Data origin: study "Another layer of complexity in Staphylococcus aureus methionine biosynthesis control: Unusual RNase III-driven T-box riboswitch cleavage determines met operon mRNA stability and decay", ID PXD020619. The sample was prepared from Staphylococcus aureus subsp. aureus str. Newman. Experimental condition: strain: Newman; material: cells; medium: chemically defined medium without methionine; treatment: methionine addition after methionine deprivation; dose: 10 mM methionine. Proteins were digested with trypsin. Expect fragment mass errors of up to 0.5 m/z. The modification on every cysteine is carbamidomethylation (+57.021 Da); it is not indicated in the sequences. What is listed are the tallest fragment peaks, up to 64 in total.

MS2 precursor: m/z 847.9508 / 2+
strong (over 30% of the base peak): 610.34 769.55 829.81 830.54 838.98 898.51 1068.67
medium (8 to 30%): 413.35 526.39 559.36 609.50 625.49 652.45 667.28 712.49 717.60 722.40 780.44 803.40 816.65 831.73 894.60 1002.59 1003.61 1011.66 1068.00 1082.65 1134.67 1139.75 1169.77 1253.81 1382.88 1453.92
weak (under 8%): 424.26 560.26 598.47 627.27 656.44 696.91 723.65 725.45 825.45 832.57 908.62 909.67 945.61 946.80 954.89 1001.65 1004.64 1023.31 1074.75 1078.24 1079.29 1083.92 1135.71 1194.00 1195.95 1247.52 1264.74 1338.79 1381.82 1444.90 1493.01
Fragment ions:
mz,ion
413.35,y3
526.39,y4
625.49,y5
712.49,y6
769.55,y7
898.51,y8
1011.66,y9
1068.67,y10
1139.75,y11
1253.81,y12
1382.88,y13
1453.92,y14
1169.77,b12
1381.82,b14
424.26,b4-18
609.50,b6-18
610.34,b6-17
667.28,b7-17
780.44,b8-17
908.62,b9-18
909.67,b9-17
1264.74,b13-18
656.44,a7
838.98,precursor-18^2
Candidate sequences:
#1 QIAENAGLEGSVIVER(+10.01), 99%
Precursor mass error: -0.2 ppm; Intensity explained: 60%; Organism: Staphylococcus aureus; Measured neutral mass: 1693.887 Da